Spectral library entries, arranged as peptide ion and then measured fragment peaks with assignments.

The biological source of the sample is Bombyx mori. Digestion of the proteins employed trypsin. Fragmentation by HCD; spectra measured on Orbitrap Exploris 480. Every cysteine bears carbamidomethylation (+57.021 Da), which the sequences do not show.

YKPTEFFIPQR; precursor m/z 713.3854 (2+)
155.083=3
159.093=5
169.099=3
169.135=4
171.114=10 (int(PT-CO))
173.130=4
175.120=16 (y1+)
181.098=7 (int(PT-H2O))
185.165=4
187.145=5
199.109=12 (int(PT))
199.182=6
201.124=3
204.136=4
233.095=3
233.167=3
244.167=3
247.146=5
249.162=4
254.152=3
275.141=6 (b2-NH3+)
278.115=5
283.146=11
292.131=4
292.168=12 (b2+)
301.189=15
301.230=4
310.142=6 (int(PTE-H2O))
311.140=4
312.170=3
328.154=7 (int(PTE))
383.205=9 (y3-NH3+)
400.233=23 (y3+)
447.227=2
475.222=5 (int(PTEF))
513.320=8 (y4+)
534.778=10
547.309=3
566.297=3
567.803=9 (y9++)
594.295=3
622.292=6 (int(PTEFF))
631.851=3 (y10++)
632.353=3 (y10++ iso1)
660.390=14 (y5+)
684.366=7
695.400=8
696.298=3
705.360=4
735.380=3 (int(PTEFFI))
792.424=4
807.457=22 (y6+)
826.455=5
870.449=5
899.448=4
936.500=21 (y7+)
962.464=5
971.492=3
1037.548=19 (y8+)
1047.528=4
1068.548=8
1116.595=3 (y9-H2O+)
1117.587=3
1134.603=100 (y9+)
Confidence: confident, 99%